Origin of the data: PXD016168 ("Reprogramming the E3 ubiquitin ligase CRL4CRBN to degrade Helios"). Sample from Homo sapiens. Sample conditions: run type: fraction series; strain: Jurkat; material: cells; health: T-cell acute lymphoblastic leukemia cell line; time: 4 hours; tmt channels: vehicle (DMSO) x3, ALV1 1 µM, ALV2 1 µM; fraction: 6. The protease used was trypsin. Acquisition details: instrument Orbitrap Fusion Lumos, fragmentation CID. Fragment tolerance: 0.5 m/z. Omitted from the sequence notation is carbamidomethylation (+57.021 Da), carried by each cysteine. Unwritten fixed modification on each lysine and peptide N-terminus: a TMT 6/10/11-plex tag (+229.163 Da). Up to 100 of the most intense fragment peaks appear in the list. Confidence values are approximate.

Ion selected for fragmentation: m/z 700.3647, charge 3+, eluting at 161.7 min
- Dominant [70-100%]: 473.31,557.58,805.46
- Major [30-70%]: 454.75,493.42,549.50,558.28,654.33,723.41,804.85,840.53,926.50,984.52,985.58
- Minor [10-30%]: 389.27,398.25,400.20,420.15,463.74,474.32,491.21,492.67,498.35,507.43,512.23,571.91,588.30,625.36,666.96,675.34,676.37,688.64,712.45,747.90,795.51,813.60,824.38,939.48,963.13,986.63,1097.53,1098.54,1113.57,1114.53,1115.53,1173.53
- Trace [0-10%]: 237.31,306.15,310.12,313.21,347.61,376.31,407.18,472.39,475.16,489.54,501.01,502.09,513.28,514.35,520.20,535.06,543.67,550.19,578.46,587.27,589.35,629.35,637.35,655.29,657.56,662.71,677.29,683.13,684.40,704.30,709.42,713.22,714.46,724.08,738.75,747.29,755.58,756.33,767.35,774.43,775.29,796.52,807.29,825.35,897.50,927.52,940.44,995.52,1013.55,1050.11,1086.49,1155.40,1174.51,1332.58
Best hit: GLPQSTISFDGIYANMR, confident
Formula: C90[13C]4H148N23[15N]O28S
Calculated monoisotopic mass: 2098.0720 Da
Error: +0.1 ppm
Intensity explained: 38%
Cleavages seen: 14 of 16
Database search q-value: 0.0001
Protein: Ataxin-2 (ATXN2, Q99700)
Position in protein: 251-267
Neutral mass: 2098.072 Da
Matched peaks: 306.15 (y2) | 400.20 (b2) | 407.18 (b6(2+)) | 420.15 (y3) | 463.74 (b7(2+)) | 491.21 (y4) | 498.35 (b8-18(2+)) | 507.43 (b8(2+)) | 543.67 (y9(2+)) | 571.91 (b9-18(2+)) | 587.27 (y10(2+)) | 625.36 (b4) | 629.35 (b10-18(2+)) | 637.35 (y5-17) | 654.33 (y5) | 655.29 (y5+i) | 666.96 (b11(2+)) | 684.40 (a5) | 712.45 (b5) | 723.41 (b12(2+)) | 767.35 (y6) | 795.51 (b6-18) | 804.85 (b13(2+)) | 824.38 (y7) | 825.35 (y7+i) | 840.53 (b14(2+)) | 897.50 (b15(2+)) | 926.50 (b7) | 927.52 (b7+i) | 939.48 (y8) | 940.44 (y8+i) | 963.13 (b16(2+)) | 995.52 (b8-18) | 1013.55 (b8) | 1086.49 (y9) | 1173.53 (y10) | 1174.51 (y10+i)